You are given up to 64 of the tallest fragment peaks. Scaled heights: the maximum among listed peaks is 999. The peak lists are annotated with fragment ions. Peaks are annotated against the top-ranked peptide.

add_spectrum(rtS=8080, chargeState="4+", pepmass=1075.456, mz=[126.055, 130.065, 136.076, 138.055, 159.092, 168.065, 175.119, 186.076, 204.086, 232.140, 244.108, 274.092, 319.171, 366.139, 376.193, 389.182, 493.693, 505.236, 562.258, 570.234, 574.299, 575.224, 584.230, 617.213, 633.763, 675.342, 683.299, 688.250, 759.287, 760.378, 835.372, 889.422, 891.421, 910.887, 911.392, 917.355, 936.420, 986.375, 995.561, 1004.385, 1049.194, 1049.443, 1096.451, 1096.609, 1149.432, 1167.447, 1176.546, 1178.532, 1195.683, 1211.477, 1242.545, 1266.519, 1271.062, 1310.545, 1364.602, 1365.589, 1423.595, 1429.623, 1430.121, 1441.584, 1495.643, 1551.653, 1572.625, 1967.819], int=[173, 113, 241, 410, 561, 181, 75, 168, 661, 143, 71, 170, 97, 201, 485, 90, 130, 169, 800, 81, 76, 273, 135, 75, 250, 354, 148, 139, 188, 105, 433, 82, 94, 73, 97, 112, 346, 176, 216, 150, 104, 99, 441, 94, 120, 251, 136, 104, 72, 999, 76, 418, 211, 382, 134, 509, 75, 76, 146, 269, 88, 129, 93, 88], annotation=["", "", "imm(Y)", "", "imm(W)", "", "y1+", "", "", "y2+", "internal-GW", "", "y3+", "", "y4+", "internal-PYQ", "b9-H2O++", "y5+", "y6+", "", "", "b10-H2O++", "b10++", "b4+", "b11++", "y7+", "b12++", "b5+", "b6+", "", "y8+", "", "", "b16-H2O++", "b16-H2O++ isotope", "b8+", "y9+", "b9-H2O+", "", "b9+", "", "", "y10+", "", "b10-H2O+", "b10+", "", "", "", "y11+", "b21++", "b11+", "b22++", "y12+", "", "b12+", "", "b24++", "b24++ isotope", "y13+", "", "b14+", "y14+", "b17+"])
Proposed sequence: C(cam)FDH(cam)AAGTSYVVGETWEKPYQGWMMVDC(cam)TC(cam)LGEGSGR
Probability correct: 0.65
Also possible: C(cam)FD(cam)HAAGTSYVVGETWEKPYQGWMMVDC(cam)TC(cam)LGEGSGR (0.05); none of these (0.30)

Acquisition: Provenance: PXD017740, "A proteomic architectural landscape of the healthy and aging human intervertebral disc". The biological source of the sample is Homo sapiens. Experimental condition: material: intervertebral disc; extract: 4M guanidine hydrochloride extract, tryptic peptides; fraction: high pH reversed-phase fraction 2. The digest was prepared with trypsin. MS instrument: Orbitrap Fusion Lumos | fragmentation: HCD.